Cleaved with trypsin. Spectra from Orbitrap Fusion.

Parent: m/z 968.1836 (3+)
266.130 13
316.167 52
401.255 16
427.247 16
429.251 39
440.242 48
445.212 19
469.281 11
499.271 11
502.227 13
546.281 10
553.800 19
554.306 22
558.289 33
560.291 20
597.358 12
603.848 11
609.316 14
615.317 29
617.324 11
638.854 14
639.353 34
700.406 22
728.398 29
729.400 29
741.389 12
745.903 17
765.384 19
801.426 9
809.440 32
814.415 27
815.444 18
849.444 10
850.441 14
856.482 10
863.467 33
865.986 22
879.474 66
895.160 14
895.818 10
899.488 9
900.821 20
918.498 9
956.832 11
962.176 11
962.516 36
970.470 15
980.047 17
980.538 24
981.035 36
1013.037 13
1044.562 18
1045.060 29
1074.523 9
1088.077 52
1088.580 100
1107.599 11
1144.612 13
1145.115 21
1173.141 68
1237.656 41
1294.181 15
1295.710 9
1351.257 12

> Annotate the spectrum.
440.242 (y(4)); 879.474 (y(8)); 553.800 (y(10)++ +NL); 638.854 (y(12)++ +AV); 809.440 (y(15)++ +QNV); 865.986 (y(16)++ +L); 980.047 (y(18)++ +EV); 1044.562 (y(19)++ +E); 1088.077 (y(20)++ +S); 1144.612 (y(21)++ +L); 1173.141 (y(22)++ +G); 1237.656 (y(23)++ +E); 1294.181 (y(24)++ +L); 900.821 (y(25)+++ +L); 316.167 (b(3) +MAL); 429.251 (b(4) +L); 558.289 (b(5) +E); 615.317 (b(6) +G); 728.398 (b(7) +L); 815.444 (b(8) +S); 1088.580 (y(10)-H2O); 401.255 (a(4)); 700.406 (a(7)); 962.176 (p-H2O+++); 962.516 (p-NH3+++); 554.306 (y(10)++ M+1); 1045.060 (y(19)++ M+1); 1145.115 (y(21)++ M+1)

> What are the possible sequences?
  MALLEGLSEEVLQNVAVNLPITQGAHR (99%)